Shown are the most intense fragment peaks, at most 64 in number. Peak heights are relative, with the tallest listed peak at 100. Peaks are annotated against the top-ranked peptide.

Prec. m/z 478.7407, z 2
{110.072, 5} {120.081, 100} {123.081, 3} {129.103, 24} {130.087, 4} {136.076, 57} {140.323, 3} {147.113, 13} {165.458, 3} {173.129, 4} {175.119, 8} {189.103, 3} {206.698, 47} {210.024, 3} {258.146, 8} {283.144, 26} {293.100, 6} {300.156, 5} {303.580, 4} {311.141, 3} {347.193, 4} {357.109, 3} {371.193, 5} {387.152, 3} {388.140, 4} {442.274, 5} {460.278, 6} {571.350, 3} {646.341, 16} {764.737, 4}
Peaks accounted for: 147.113 (y1) | 347.193 (y3) | 460.278 (y4) | 646.341 (y6) | 311.141 (b2) | 129.103 (y1-H2O) | 130.087 (y1-NH3) | 258.146 (y2-H2O) | 283.144 (a2) | 300.156 (internal-ADL) | 371.193 (internal-ADLA) | 120.081 (F immonium) | 136.076 (Y immonium)
Peptide: FYADLAEK [95%]
Elemental formula: C45H65N9O14
Calculated monoisotopic mass: 955.4651 Da
Error: +1.8 ppm
Intensity explained: 71%
Organism: Pyrococcus furiosus

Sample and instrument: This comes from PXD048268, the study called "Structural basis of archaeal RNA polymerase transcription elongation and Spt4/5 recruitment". Organism: Pyrococcus furiosus. Conditions of this sample: material: His-tag affinity eluate from cell lysate; genotype: His-tagged rpoD (RNA polymerase subunit D); treatment: pulldown bait: His-tagged RNA polymerase; time: 12 hours growth; medium: half-strength SME with yeast extract, peptone, pyruvate; setting: 95 °C, anaerobic. Digest: trypsin. The instrument was Q Exactive HF.